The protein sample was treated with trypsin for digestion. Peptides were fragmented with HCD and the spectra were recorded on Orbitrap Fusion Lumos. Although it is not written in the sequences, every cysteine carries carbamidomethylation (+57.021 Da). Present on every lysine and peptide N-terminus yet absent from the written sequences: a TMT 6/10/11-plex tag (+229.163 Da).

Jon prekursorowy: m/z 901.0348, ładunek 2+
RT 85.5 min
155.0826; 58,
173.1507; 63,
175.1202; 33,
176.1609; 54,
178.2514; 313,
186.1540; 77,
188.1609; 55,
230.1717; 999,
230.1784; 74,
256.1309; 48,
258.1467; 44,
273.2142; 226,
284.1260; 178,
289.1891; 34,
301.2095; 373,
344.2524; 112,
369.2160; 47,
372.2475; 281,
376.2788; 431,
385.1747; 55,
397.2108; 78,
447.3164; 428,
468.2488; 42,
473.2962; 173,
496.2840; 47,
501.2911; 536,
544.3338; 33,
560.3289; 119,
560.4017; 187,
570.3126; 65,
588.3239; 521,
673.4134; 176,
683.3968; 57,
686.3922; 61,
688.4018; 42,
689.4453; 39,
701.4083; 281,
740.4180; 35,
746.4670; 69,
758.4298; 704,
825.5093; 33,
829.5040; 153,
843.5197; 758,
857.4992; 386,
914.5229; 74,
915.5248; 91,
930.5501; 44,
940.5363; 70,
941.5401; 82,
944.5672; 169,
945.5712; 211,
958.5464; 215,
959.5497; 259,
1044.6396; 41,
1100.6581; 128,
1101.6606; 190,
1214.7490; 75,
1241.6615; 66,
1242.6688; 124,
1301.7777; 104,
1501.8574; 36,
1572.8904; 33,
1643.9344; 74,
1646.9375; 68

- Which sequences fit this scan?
  1. AAESLGVTPGEIAK, secure, 99%

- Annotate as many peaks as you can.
  155.0826 PG internal | 230.1717 cleaved tag | 256.1309 TPG internal | 258.1467 SLG internal | 273.2142 a1 | 284.1260 PGE internal | 301.2095 b1 | 344.2524 a2 | 372.2475 b2 | 376.2788 y1 | 385.1747 TPGE internal | 397.2108 PGEI internal | 447.3164 y2 | 468.2488 PGEIA internal | 473.2962 a3 | 501.2911 b3 | 560.3289 a4 | 560.4017 y3 | 570.3126 b4-H2O | 588.3239 b4 | 673.4134 a5 | 683.3968 b5-H2O | 689.4453 y4 | 701.4083 b5 | 740.4180 b6-H2O | 746.4670 y5 | 758.4298 b6 | 825.5093 y6-H2O | 829.5040 a7 | 843.5197 y6 | 857.4992 b7 | 930.5501 a8 | 940.5363 b8-H2O | 941.5401 b8-H2O M+1 | 944.5672 y7 | 958.5464 b8 | 959.5497 b8 M+1 | 1100.6581 y9 | 1241.6615 b11